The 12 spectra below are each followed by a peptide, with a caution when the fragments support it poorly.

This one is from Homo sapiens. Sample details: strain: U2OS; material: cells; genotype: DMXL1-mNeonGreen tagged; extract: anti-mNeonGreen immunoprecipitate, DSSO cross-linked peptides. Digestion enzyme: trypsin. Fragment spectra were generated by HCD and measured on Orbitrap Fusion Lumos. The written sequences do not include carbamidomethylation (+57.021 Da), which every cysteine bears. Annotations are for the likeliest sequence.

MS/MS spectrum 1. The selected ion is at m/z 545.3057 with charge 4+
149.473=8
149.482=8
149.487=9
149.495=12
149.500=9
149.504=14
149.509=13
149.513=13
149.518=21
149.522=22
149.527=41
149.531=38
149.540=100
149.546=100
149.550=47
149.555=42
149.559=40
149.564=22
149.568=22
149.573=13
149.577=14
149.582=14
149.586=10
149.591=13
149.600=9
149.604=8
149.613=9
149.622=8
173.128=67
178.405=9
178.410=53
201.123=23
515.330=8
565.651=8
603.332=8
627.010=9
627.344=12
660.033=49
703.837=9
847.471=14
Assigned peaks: 847.471 (y15++), 603.332 (y16+++ +N), 627.010 (y17+++ +A), 660.033 (y18+++ +V), 201.123 (b2 +TV), 173.128 (a2), 627.344 (y17+++ isotope)
Sequences that fit:
- TVVANPLLHLSNLTHDILHA [uncertain, 40%]

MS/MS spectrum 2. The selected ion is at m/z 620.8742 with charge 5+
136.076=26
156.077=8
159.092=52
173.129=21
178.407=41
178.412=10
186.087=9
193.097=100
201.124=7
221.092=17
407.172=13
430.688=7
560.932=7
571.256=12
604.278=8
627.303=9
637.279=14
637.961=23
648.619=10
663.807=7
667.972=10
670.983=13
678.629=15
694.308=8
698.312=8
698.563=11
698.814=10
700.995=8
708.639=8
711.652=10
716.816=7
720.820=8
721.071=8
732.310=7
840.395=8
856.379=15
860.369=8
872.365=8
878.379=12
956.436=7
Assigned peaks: nothing assigned
Sequences that fit: no reliable match

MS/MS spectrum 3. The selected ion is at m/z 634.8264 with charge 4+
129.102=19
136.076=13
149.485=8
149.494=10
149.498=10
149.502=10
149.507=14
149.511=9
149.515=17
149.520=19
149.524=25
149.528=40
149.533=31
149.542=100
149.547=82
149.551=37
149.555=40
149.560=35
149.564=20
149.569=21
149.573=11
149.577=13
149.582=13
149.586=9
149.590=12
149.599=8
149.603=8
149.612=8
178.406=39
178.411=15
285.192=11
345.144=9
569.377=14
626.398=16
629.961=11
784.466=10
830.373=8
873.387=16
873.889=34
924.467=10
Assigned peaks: 569.377 (y5), 285.192 (y5++), 626.398 (y6 +G), 784.466 (y8 +SA), 136.076 (immonium Y)
Sequences that fit:
- GGPPQNYIASHTAEESLSAGPAILR [uncertain, 60%]

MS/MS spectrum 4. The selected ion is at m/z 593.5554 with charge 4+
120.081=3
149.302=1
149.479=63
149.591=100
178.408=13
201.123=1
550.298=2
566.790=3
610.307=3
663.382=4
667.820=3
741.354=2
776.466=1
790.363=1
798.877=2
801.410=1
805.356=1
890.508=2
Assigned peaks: 801.410 (y7), 566.790 (y10++ +PPH), 610.307 (y11++ +S), 667.820 (y12++ +D), 741.354 (y13++ +F), 550.298 (b5), 663.382 (b6 +I), 776.466 (b7 +I), 890.508 (b8 +N), 201.123 (a2), 120.081 (immonium F)
Sequences that fit:
- DILHAIINFDSPPHPDIQSNK [probable, 90%]
Calculated monoisotopic mass: 2370.1968 Da | Bonds covered: 8 of 20 | Species: Homo sapiens

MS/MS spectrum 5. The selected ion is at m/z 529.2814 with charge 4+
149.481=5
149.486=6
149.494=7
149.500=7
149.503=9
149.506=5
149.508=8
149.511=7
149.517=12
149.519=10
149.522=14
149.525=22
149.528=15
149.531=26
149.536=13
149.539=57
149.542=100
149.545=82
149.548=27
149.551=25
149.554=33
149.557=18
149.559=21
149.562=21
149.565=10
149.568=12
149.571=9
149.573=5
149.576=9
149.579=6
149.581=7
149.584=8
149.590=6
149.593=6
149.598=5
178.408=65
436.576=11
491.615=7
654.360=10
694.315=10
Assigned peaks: nothing assigned
Sequences that fit: not identified

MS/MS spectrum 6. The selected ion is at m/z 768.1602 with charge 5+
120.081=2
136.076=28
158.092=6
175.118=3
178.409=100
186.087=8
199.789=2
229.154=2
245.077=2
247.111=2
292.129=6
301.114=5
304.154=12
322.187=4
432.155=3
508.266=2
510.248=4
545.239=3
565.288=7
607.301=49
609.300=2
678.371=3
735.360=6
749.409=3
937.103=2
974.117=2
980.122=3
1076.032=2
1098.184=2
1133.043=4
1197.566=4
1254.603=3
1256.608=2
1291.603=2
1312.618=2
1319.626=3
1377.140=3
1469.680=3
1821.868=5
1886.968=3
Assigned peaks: 175.118 (y1 +R), 322.187 (y2 +F), 510.248 (y4 +GM), 607.301 (y5 +P), 304.154 (y5++), 735.360 (y6 +Q), 186.087 (b2 +NA), 301.114 (b3 +D), 432.155 (b4 +M), 545.239 (b5 +L), 937.103 (b24+++), 1469.680 (b25++ +E), 980.122 (b25+++), 158.092 (a2), 245.077 (int(DE)), 292.129 (int(YQ)), 120.081 (immonium F), 136.076 (immonium Y)
Sequences that fit:
- NADMLFSIHPM[Oxidation]DGSLLVWHVDWLDEYQPGMFR picked at isotope +1 [uncertain, 45%]
- NADMLFSIHPMDGSLLVWHVDW[Oxidation]LDEYQPGMFR picked at isotope +1 [outside chance, 10%]
- NADMLFSIHPMDGSLLVW[Oxidation]HVDWLDEYQPGMFR picked at isotope +1 [outside chance, 10%]
- NADMLFSIHP[Oxidation]MDGSLLVWHVDWLDEYQPGMFR picked at isotope +1 [outside chance, 5%]
These differ only in where the modification sits.

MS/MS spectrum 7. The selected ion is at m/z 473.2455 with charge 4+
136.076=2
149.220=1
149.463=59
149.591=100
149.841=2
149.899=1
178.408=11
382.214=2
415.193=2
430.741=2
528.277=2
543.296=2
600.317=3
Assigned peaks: 415.193 (y4), 528.277 (y5 +I), 382.214 (b7++), 430.741 (b8++ +P), 543.296 (b10++ +PQ), 600.317 (b11++ +N), 136.076 (immonium Y)
Sequences that fit:
- RLEIHGGPPQNYIASHT [probable, 90%]
Calculated monoisotopic mass: 1888.9544 Da | Bonds covered: 6 of 16 | Species: Homo sapiens

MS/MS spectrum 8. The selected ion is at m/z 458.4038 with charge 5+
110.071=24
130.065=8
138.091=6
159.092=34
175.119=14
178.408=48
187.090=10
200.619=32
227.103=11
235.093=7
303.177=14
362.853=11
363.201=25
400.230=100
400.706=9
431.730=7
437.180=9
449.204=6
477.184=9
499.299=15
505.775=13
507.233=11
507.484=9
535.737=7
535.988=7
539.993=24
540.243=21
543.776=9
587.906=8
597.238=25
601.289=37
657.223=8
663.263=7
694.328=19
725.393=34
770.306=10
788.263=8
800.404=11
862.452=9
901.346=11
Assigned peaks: 175.119 (y1 +R), 303.177 (y2 +Q), 400.230 (y3 +P), 200.619 (y3++), 499.299 (y4 +V), 725.393 (y6 +PE), 363.201 (y6++), 862.452 (y7 +H), 431.730 (y7++), 543.776 (y9++ +SH), 362.853 (y9+++), 601.289 (y10++ +D), 694.328 (y11++ +W), 788.263 (b6), 901.346 (b7 +L), 597.238 (b14+++), 235.093 (a2), 227.103 (int(PE)), 477.184 (int(DSHH)), 110.071 (immonium H), 159.092 (immonium W)
Sequences that fit:
- MMNHCNLWDSHHPEVPQR [secure, 99%]
Calculated monoisotopic mass: 2286.9833 Da | Bonds covered: 10 of 17 | Species: Homo sapiens

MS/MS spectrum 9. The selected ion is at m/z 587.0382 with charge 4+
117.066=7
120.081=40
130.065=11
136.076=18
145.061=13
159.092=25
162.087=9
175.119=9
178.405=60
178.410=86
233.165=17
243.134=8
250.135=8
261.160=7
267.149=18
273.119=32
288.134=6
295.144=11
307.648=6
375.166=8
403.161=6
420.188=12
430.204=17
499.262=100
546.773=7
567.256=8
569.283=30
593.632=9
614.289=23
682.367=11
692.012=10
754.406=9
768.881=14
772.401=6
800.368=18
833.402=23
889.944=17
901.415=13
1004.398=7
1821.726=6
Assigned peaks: 175.119 (y1 +R), 499.262 (y5), 250.135 (y5++), 614.289 (y6 +D), 307.648 (y6++), 800.368 (y7 +W), 901.415 (y8 +T), 768.881 (y14++), 833.402 (y15++ +E), 889.944 (y16++ +L), 593.632 (y16+++), 145.061 (b2 +SG), 273.119 (b3 +Q), 420.188 (b4 +F), 567.256 (b5 +F), 403.161 (b4-NH3), 117.066 (a2), 233.165 (int(FL-CO)), 243.134 (int(LE)), 261.160 (int(FL)), 267.149 (int(FF-CO)), 288.134 (int(TW)), 295.144 (int(FF)), 120.081 (immonium F), 159.092 (immonium W)
Sequences that fit:
- SGQFFLESIAHNITWDPT[Dehydrated]GSR [favoured, 80%]

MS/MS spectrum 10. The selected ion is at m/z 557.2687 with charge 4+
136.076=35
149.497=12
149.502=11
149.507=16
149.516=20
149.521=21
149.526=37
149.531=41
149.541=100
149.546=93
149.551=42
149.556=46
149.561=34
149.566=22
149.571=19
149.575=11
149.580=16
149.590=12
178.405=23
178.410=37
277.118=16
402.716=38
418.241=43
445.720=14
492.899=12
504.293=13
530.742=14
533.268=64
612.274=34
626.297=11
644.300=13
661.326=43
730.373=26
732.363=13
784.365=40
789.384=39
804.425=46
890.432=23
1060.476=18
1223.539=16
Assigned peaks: 418.241 (y4), 533.268 (y5 +D), 661.326 (y6 +Q), 732.363 (y7 +A), 789.384 (y8 +G), 890.432 (y9 +T), 445.720 (y9++), 784.365 (b7), 1060.476 (b9 +P[Oxidation]Y), 530.742 (b9++), 1223.539 (b10 +Y), 612.274 (b10++), 644.300 (y6-NH3), 136.076 (immonium Y)
Sequences that fit:
- M[Oxidation]TSHPTLP[Oxidation]YYLTGAQDGSVR [outside chance, 25%]
- MTSHP[Oxidation]TLP[Oxidation]YYLTGAQDGSVR [outside chance, 5%]
These differ only in where the modification sits.

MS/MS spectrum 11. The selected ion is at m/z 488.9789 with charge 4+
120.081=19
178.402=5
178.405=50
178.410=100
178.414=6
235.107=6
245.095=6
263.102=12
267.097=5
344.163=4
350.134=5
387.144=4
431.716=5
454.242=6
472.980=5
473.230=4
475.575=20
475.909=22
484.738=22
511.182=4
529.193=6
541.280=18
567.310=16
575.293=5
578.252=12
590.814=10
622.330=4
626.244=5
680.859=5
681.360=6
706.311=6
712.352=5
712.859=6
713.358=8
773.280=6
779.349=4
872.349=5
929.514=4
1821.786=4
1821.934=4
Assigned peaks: nothing assigned
Sequences that fit: unknown

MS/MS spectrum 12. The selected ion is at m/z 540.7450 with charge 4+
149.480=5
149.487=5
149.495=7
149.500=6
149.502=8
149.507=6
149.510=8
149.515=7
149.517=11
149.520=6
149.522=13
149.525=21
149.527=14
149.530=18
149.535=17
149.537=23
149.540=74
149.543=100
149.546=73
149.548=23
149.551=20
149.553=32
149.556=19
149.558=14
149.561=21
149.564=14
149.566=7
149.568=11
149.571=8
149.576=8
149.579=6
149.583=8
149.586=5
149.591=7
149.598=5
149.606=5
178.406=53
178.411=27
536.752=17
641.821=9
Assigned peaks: nothing assigned
Sequences that fit: unidentified